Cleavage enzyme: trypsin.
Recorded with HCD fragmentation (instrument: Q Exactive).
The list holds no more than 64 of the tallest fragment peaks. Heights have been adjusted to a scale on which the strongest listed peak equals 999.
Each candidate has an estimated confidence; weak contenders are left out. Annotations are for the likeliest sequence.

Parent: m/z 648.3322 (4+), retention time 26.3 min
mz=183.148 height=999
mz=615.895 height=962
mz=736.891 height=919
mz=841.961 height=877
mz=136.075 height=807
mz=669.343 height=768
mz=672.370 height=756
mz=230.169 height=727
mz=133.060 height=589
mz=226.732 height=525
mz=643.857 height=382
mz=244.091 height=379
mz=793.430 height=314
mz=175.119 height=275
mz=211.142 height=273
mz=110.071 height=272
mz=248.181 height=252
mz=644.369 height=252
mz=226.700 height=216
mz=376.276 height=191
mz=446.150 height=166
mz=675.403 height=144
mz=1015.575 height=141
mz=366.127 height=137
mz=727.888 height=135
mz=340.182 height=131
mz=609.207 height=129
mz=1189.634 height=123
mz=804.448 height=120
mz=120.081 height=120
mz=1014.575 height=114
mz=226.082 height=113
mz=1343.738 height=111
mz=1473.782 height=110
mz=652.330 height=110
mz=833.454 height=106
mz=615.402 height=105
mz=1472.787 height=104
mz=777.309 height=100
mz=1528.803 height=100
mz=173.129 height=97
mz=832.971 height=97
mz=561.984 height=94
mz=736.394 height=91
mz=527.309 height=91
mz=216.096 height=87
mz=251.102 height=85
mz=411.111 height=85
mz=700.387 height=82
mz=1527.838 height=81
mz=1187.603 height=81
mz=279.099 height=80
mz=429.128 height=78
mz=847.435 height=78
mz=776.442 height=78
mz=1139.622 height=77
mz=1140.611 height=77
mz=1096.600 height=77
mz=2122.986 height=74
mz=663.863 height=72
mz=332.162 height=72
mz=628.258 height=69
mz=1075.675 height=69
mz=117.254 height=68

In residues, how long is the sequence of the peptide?
Residue count: 20.

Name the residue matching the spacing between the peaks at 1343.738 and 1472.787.
gap=129.049; residue=glutamate (E); residue mass=129.043

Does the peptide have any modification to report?
Yes, modified as follows: a TMT 6/10/11-plex tag on K15.

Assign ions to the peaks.
  175.119 y1 +R
  669.343 y5
  643.857 y8 2+ +PYK(+229.16)
  1343.738 y9 +G
  672.370 y9 2+
  1472.787 y10 +E
  736.891 y10 2+
  793.430 y11 2+ +I
  841.961 y12 2+ +P
  244.091 b2 +DQ
  446.150 b4 +SD
  609.207 b5 +Y
  663.863 y9-NH3 2+
  727.888 y10-H2O 2+
  832.971 y12-H2O 2+
  833.454 y12-NH3 2+
  226.082 b2-H2O
  429.128 b4-NH3
  777.309 b7-H2O
  216.096 a2
  183.148 IP-CO internal
  211.142 IP internal
  251.102 DY-CO internal
  279.099 DY internal
  340.182 PIE internal
  366.127 SDY internal
  675.403 GPYK(+229.16) internal
  110.071 immonium H
  136.075 immonium Y
  230.169 tag ion
  644.369 y8 2+ isotope
  1473.782 y10 isotope

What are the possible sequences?
DQSDYVSIPIEGPYK(+229.16)PPHYR [very high, 99%]

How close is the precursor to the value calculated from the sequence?
-2.7 ppm, based on a calculated m/z of 648.3339.

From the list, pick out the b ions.
b2, b4 and b5.

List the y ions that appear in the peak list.
y1, y5, y8, y9, y10, y11 and y12.

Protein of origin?
Adenosylhomocysteinase 1 (SAHH1, O23255), residues 465 to 484 (shared; other genes: 2).